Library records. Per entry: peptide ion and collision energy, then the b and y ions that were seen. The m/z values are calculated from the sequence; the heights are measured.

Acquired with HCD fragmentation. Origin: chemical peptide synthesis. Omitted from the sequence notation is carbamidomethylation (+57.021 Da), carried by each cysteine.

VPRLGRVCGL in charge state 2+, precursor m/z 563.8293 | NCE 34
132.102,49.1 (y1);
189.123,29.5 (y2);
197.128,28.9 (b2);
340.222,20.8 (b6²⁺);
349.154,26.0 (y3);
353.230,32.7 (b3);
465.769,35.5 (y8²⁺);
469.771,25.9 (b8²⁺);
498.282,15.4 (b9²⁺);
514.295,81.3 (y9²⁺);
661.345,42.5 (y6);
774.429,100.0 (y7);
930.530,13.3 (y8)

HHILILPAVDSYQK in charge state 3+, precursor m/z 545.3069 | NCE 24
147.113,1.7 (y1);
251.150,1.6 (b4²⁺);
275.125,3.8 (b2);
275.171,0.6 (y2);
307.692,8.0 (b5²⁺);
364.234,11.4 (b6²⁺);
370.185,1.1 (y6²⁺);
388.209,3.3 (b3);
412.761,5.4 (b7²⁺);
438.235,0.7 (y3);
448.279,3.1 (b8²⁺);
454.230,100.0 (y8²⁺);
497.813,0.5 (b9²⁺);
501.293,15.1 (b4);
510.772,8.0 (y9²⁺);
525.267,4.2 (y4);
555.327,0.4 (b10²⁺);
598.843,0.2 (b11²⁺);
614.377,56.2 (b5);
640.294,9.0 (y5);
727.461,36.1 (b6);
739.362,11.7 (y6);
744.404,0.2 (b13²⁺);
748.927,0.2 (y13²⁺);
810.399,9.8 (y7);
895.551,2.9 (b8);
907.452,57.5 (y8);
994.620,0.2 (b9);
1020.536,1.3 (y9);
1133.620,0.3 (y10)

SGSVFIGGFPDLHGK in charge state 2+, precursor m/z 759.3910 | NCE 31
145.061,2.5 (b2);
147.113,5.3 (y1);
204.134,7.6 (y2);
232.093,14.3 (b3);
331.161,12.0 (b4);
341.193,20.7 (y3);
454.277,13.0 (y4);
464.238,4.6 (y9²⁺);
478.230,16.9 (b5);
520.780,2.7 (y10²⁺);
569.304,1.4 (y5);
591.314,2.7 (b6);
594.314,3.5 (y11²⁺);
648.335,4.0 (b7);
666.357,37.3 (y6);
686.338,3.7 (b14²⁺);
705.357,3.1 (b8);
813.425,10.2 (y7);
852.425,1.1 (b9);
870.447,16.2 (y8);
927.468,100.0 (y9);
1040.552,42.5 (y10);
1187.621,31.3 (y11);
1286.689,4.5 (y12)

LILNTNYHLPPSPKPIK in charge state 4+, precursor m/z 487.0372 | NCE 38
147.113,27.8 (y1);
227.175,21.5 (b2);
260.197,8.8 (y2);
291.702,1.7 (y5²⁺);
357.250,53.4 (y3);
383.745,7.8 (y7²⁺);
432.271,21.3 (y8²⁺);
485.345,6.0 (y4);
582.397,22.9 (y5);
669.429,12.7 (y6);
746.420,1.7 (y13²⁺);
766.482,28.6 (y7);
794.946,2.3 (b14²⁺);
803.441,4.5 (y14²⁺);
863.535,100.0 (y8);
976.619,9.9 (y9);
1113.678,2.3 (y10)